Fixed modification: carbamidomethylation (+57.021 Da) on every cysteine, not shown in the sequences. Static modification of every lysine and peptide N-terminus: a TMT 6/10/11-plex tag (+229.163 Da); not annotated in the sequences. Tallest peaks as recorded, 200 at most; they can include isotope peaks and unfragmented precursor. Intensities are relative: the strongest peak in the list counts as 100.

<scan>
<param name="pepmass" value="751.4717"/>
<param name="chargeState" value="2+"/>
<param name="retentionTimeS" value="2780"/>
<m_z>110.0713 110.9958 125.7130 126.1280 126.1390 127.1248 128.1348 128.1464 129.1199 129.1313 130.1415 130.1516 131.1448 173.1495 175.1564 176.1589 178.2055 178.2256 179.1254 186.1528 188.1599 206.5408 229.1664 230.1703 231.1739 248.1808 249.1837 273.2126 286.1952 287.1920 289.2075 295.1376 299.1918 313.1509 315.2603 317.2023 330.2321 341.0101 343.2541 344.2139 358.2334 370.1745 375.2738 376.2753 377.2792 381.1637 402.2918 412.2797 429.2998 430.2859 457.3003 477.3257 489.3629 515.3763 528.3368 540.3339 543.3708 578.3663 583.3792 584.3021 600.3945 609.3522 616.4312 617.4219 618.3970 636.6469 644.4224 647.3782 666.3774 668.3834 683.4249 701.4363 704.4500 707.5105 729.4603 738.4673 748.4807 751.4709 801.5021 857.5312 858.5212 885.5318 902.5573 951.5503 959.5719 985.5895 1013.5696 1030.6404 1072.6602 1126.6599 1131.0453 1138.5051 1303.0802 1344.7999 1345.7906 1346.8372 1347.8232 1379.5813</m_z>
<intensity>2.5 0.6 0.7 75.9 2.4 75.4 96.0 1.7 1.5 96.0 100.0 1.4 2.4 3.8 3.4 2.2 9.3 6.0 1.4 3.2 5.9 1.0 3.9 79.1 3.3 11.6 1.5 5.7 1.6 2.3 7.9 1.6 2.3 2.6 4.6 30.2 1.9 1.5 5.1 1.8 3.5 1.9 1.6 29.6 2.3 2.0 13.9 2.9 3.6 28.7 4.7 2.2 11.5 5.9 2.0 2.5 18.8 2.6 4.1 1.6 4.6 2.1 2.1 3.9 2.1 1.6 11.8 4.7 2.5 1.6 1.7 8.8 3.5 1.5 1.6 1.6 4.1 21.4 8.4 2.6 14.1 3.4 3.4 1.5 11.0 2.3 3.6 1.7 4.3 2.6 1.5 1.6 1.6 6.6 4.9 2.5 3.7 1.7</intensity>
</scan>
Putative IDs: {"SLLTGPSQLK": "confident"}
Calculated mass: 1500.9281 Da | Precursor error: +0.5 ppm | Intensity explained: 82% | From protein: Phosphoglucomutase-like protein 5 (Pgm5, Q8BZF8) | Protein's organism: Mus musculus | Residues the ladder does not order: none
Annotated peaks:
376.2753 y1
489.3629 y2
617.4219 y3
704.4500 y4
801.5021 y5
858.5212 y6
959.5719 y7
1072.6602 y8
317.2023 b1
430.2859 b2
543.3708 b3
644.4224 b4
701.4363 b5
885.5318 b7
1013.5696 b8
1126.6599 b9
600.3945 y3-NH3
412.2797 b2-H2O
683.4249 b5-H2O
289.2075 a1
402.2918 a2
515.3763 a3
857.5312 a7
985.5895 a8
751.4709 precursor^2
295.1376 int PSQ-H2O
313.1509 int PSQ
370.1745 int GPSQ
230.1703 whole tag
126.1280 reporter
127.1248 reporter
128.1348 reporter
129.1313 reporter
130.1415 reporter
131.1448 reporter
231.1739 whole tag 13C
377.2792 y1 13C

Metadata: The sample was obtained from Mus musculus. Sample details: run type: fraction series; material: soleus muscle. Proteins were digested with trypsin. The peptide ions were fragmented by HCD; the mass spectrometer was LTQ Orbitrap Elite.